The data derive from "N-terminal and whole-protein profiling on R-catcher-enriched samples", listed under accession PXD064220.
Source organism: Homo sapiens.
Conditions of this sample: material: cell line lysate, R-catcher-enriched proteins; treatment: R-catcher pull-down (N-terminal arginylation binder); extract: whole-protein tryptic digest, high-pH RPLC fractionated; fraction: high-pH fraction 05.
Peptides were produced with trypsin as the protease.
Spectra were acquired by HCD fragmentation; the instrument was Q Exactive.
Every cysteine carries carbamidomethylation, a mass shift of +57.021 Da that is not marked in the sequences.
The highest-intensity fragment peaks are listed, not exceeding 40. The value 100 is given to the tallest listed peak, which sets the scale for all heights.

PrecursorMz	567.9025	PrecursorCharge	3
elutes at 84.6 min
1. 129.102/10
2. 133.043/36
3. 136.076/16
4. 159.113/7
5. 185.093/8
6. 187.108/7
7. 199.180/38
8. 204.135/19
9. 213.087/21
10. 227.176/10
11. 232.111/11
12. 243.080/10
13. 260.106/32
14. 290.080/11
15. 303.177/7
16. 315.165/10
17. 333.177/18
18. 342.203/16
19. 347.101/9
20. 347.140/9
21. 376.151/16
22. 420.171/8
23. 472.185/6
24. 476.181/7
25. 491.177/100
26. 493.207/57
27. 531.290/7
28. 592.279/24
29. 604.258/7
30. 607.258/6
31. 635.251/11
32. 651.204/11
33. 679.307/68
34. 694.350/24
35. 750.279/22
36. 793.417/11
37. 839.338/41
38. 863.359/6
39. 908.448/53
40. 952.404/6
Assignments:
- y2 +GK, 204.14
- y3 +E, 333.18
- y4 +C, 493.21
- y5 +V, 592.28
- y6 +S, 679.31
- y7 +C, 839.34
- y7(2+), 420.17
- b2 +VC, 260.11
- b4 +PD, 472.19
- b5 +Y, 635.25
- b6 +D, 750.28
- b7 +L, 863.36
- y1-H2O, 129.10
- y2-NH3, 187.11
- y3-H2O, 315.17
- y4-NH3, 476.18
- a2, 232.11
- a5, 607.26
- internal-PD-CO, 185.09
- internal-PD, 213.09
- internal-CE, 290.08
- internal-CEG, 347.10
- internal-CSV, 347.14
- internal-PDY, 376.15
- internal-PDYD, 491.18
- internal-PDYDL, 604.26
- imm C(cam), 133.04
- imm Y, 136.08
Best match: VCPDYDLCSVCEGK
Certainty: high, 99%
Molecular formula: C69H108N18O26S3
Monoisotopic mass: 1700.6844 Da
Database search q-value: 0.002
Protein match: Sequestosome-1 (SQSTM1, Q13501)
Species: Homo sapiens
Observed mass: 1700.686 Da
Termini: one end was not made by the enzyme